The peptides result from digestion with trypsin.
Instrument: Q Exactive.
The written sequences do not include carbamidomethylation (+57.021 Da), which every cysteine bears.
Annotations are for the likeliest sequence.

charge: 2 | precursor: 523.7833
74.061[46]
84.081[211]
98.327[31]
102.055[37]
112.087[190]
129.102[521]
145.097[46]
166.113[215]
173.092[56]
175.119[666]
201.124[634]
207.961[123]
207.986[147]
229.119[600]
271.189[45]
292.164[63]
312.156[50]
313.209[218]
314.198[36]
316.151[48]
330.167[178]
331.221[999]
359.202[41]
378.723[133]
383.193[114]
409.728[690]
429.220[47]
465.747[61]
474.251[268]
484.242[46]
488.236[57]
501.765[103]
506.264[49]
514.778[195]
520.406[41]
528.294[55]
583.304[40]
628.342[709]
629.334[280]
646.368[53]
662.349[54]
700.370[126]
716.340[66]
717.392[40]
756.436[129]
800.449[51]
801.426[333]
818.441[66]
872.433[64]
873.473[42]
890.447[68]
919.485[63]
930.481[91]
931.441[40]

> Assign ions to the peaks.
immonium T 74.061
immonium E 102.055
immonium R-NH3 112.087
int(TA-CO) 145.097
int(TA) 173.092
y1 175.119
a2 201.124
b2 229.119
b3-H2O 312.156
y2-H2O 313.209
y2-NH3 314.198
int(TVD) 316.151
b3 330.167
y2 331.221
y6++ 359.202
b4-H2O 383.193
y7++ 409.728
y3-NH3 429.220
y8++ 474.251
b5-H2O 484.242
precursor-H2O++ 514.778
y4-NH3 528.294
b6-H2O 583.304
y5-H2O 628.342
y5-NH3 629.334
y5 646.368
y6-NH3 700.370
b7 716.340
y6 717.392
y7-H2O 800.449
y7-NH3 801.426
y7 818.441
b8 872.433
y8-NH3 930.481

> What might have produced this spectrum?
VETATVDRR
Confidence: 0.99
Alternative assignments: none found